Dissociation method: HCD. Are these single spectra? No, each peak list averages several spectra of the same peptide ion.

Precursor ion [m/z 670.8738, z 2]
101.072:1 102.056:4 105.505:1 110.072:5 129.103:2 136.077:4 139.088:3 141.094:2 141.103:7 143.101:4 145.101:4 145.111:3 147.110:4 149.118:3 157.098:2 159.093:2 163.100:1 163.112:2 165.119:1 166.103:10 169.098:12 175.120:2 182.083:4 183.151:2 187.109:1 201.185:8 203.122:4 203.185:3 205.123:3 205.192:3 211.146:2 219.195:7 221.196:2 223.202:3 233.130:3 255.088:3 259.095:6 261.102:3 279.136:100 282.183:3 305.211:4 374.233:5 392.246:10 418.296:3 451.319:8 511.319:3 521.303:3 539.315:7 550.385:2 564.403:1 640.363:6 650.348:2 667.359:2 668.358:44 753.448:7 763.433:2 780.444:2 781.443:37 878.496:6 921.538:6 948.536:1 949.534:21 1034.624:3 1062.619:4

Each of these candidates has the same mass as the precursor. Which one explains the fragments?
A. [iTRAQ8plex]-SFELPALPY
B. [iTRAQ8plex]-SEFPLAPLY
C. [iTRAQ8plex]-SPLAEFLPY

Candidate A: [iTRAQ8plex]-SFELPALPY.

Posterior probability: 99%
Ions assigned: 279.14 (y2), 668.36 (b3), 781.44 (b4), 949.53 (b6), 169.10 (int PA), 392.25 (b1), 141.10 (int PA-CO), 753.45 (a4), 539.32 (b2), 878.50 (b5), 640.36 (a3), 921.54 (a6), 305.21 (intact tag), 102.06 (imm. E), 136.08 (imm. Y), 182.08 (y1), 1062.62 (b7), 511.32 (a2), 282.18 (int LPA), 521.30 (b2-H2O), 1034.62 (a7), 763.43 (b4-H2O), 650.35 (b3-H2O), 211.15 (int LP), 183.15 (int LP-CO)